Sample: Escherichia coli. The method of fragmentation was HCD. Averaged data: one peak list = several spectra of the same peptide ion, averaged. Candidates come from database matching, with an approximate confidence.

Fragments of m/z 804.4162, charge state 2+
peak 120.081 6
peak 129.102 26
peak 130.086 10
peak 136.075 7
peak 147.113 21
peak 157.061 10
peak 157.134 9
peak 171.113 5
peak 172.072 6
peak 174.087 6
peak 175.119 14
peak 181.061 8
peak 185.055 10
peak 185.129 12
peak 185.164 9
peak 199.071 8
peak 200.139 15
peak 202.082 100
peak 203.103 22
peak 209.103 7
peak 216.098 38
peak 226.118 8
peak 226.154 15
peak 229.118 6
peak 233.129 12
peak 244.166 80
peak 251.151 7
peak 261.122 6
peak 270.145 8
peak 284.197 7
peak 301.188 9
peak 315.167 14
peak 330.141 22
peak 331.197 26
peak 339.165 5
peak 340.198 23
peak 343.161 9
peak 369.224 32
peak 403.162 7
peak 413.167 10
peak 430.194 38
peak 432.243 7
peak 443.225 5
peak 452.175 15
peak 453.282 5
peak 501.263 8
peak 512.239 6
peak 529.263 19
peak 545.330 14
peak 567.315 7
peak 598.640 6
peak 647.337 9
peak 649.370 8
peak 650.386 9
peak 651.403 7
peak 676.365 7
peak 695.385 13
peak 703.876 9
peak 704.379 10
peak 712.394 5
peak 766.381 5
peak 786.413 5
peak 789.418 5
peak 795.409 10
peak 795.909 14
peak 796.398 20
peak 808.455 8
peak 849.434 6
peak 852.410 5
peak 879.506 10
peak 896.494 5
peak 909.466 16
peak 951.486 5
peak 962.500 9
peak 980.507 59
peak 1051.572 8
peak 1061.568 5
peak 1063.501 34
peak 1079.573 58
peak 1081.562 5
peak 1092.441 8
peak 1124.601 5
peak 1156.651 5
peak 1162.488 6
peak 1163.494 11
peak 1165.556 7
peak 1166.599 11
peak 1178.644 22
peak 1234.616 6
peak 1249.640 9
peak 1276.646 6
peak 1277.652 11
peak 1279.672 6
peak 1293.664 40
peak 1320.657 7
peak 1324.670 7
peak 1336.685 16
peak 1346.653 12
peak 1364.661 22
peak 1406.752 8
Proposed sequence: SNIDVVAINDLTSPK and a sodium ion in place of a proton (+21.982 Da), position not fixed by the fragments
Conf.: confident, 99%
Lower-ranked matches: n/a
Peaks accounted for:
147.11 y1
244.17 y2
331.20 y3
432.24 y4
545.33 y5
909.47 y8
980.51 y9
1079.57 y10
1178.64 y11
1293.66 y12
647.34 y12++
1406.75 y13
703.88 y13++
202.08 b2
315.17 b3
430.19 b4
529.26 b5
1063.50 b10
1277.65 b12
1364.66 b13
129.10 y1-H2O
130.09 y1-NH3
226.15 y2-H2O
962.50 y9-H2O
1061.57 y10-H2O
1276.65 y12-NH3
185.06 b2-NH3
413.17 b4-NH3
512.24 b5-NH3
1346.65 b13-H2O
174.09 a2
501.26 a5
1249.64 a12
1336.69 a13
795.41 p-H2O++
795.91 p-NH3++
157.13 int AI-CO
171.11 int VA
185.13 int AI
229.12 int ID
284.20 int VAI
343.16 int NID
704.38 y13++ 13C
796.40 p-NH3++ 13C